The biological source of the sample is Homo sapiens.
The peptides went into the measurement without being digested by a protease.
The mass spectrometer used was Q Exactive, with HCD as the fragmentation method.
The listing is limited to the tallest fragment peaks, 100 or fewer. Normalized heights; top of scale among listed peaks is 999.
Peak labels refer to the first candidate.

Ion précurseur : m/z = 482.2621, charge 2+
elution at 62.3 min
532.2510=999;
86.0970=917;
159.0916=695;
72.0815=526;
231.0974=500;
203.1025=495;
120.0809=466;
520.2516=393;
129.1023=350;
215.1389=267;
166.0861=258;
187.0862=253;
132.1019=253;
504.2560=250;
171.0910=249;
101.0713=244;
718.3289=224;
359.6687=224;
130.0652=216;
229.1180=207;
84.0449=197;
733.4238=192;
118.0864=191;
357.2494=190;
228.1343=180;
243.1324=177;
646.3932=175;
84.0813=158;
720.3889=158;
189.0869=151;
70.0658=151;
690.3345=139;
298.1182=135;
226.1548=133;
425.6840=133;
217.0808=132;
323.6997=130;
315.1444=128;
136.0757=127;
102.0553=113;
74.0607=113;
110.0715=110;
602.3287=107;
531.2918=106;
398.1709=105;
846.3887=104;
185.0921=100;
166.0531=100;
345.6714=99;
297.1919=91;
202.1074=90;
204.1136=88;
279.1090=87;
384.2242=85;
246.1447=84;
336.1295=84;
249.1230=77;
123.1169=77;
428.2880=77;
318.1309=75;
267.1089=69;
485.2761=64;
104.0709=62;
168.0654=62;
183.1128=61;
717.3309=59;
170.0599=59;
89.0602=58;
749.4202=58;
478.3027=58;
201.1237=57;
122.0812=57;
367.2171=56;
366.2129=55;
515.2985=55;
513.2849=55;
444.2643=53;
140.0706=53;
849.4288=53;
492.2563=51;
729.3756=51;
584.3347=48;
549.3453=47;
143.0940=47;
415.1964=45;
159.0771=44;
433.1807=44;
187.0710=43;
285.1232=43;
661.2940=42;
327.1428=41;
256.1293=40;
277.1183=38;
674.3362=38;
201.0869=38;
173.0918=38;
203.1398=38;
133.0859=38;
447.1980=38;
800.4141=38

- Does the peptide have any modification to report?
  Nope.

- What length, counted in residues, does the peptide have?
  It contains 9 residues.

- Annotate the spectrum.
  132.10 [y1+], 203.14 [y2+], 478.30 [y4+], 549.35 [y5+], 646.39 [y6+], 323.70 [y6++], 733.42 [y7+], 367.22 [y7++], 231.10 [b2+], 318.13 [b3+], 74.06 [a1+], 203.10 [a2+], 256.13 [int. SPA], 297.19 [int. PAK], 384.22 [int. SPAK], 444.26 [int. PAKF], 515.30 [int. PAKFA], 70.07 [immonium P], 84.04 [immonium E-H2O], 84.08 [immonium K-NH3], 86.10 [immonium L/I], 102.06 [immonium E], 120.08 [immonium F]

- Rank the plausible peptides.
  TESPAKFAL
Confidence: 99%

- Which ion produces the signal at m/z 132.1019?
  mz=132.1019; ion=y1+; description=the last residue (L), charge 1+